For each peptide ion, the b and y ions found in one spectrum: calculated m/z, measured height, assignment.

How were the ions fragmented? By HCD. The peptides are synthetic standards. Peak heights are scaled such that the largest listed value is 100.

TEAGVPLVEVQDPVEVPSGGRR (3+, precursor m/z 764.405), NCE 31
175.119:4 y1
231.098:19 b2
302.135:6 b3
315.178:1 y6++
359.156:14 b4
458.225:6 b5
527.294:17 y10++
584.807:1 y11++
629.348:3 y6
648.836:2 y12++
668.361:2 b7
698.371:5 y13++
728.416:2 y7
762.892:6 y14++
812.426:9 y15++
868.968:3 y16++
917.495:100 y17++
967.029:2 y18++
995.539:10 y19++
995.541:10 b10
1031.058:22 y20++
1053.580:20 y10

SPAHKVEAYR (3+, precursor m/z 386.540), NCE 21
175.119:14 y1
185.092:27 b2
261.145:11 b5++
375.201:11 b7++
383.216:10 y6++
409.219:18 y3
451.746:81 y7++
487.264:100 y8++
535.791:35 y9++
538.262:31 y4
637.330:12 y5
765.425:15 y6

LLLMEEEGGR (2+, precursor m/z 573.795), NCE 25
175.119:1 y1
227.175:61 b2
289.162:4 y3
340.259:24 b3
404.169:6 y7++
418.204:5 y4
460.711:26 y8++
471.300:1 b4
517.253:5 y9++
547.247:14 y5
600.343:1 b5
676.290:41 y6
807.330:64 y7
920.414:100 y8
1033.498:13 y9

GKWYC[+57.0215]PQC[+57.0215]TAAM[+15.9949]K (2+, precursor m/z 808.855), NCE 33
147.113:18 y1
186.124:62 b2
294.148:24 y2
365.185:16 y3
372.203:56 b3
436.222:6 y4
461.710:3 y8++
535.266:31 b4
537.270:12 y5
541.725:6 y9++
695.297:29 b5
697.301:17 y6
825.359:4 y7
920.408:4 b7
922.412:100 y8
1082.443:50 y9
1181.487:37 b9
1245.506:30 y10
1323.561:5 b11
1431.585:5 y11

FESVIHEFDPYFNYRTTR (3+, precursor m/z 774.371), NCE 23
175.119:9 y1
277.118:7 b2
364.150:2 b3
463.219:6 b4
576.303:4 b5
609.307:100 y9++
740.354:10 y11++
804.876:17 y12++
842.404:7 b7
873.405:39 y13++
929.947:13 y14++
1022.997:3 y16++
1104.500:31 b9

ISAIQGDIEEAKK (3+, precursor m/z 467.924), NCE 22
147.113:3 y1
201.123:20 b2
272.160:2 b3
359.211:2 y6++
445.235:4 y8++
509.264:10 y9++
565.806:14 y10++
601.325:64 y11++
604.330:2 y5
644.841:100 y12++
685.352:3 b7
717.414:3 y6
889.463:3 y8
1017.521:2 y9